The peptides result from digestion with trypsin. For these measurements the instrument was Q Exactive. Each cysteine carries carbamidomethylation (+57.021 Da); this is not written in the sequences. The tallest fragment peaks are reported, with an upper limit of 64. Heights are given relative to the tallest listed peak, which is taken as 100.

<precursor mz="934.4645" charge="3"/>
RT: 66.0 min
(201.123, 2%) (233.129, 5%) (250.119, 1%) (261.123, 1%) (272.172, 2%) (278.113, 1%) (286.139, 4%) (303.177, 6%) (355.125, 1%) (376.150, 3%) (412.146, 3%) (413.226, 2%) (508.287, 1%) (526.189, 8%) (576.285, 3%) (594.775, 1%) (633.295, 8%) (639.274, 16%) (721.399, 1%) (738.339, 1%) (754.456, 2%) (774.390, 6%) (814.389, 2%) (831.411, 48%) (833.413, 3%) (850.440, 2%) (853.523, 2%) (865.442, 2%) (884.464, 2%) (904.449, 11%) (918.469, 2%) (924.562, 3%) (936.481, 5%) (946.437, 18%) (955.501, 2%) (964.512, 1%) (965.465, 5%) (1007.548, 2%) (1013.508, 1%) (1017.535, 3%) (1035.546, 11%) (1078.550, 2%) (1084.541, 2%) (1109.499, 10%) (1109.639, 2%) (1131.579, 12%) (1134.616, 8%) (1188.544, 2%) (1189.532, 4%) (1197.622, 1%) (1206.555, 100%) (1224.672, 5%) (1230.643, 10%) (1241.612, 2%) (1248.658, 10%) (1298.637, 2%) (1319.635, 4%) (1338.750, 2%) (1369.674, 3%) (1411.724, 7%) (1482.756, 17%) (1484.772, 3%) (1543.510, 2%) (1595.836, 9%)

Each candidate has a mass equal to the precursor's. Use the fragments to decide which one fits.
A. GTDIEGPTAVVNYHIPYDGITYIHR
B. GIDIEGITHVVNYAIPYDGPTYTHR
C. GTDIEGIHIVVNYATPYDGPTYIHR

B
The number of matched b and y ions is 1 for A, 16 for B and 7 for C.

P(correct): 0.99
Assigned peaks:
* 233.129 = int(PY-CO)
* 250.119 = int(NY-CO)
* 261.123 = int(PY)
* 278.113 = int(NY)
* 286.139 = b3
* 376.150 = int(PYD)
* 413.226 = y3
* 576.285 = y4
* 594.775 = y10-H2O²⁺
* 774.390 = y6
* 814.389 = y7-NH3
* 831.411 = y7
* 918.469 = b9-H2O
* 936.481 = b9
* 946.437 = y8
* 1007.548 = a10
* 1017.535 = b10-H2O
* 1035.546 = b10
* 1109.499 = y9
* 1134.616 = b11
* 1188.544 = y10-H2O
* 1189.532 = y10-NH3
* 1206.555 = y10
* 1230.643 = b12-H2O
* 1248.658 = b12
* 1319.635 = y11
* 1411.724 = b13
* 1482.756 = b14
* 1595.836 = b15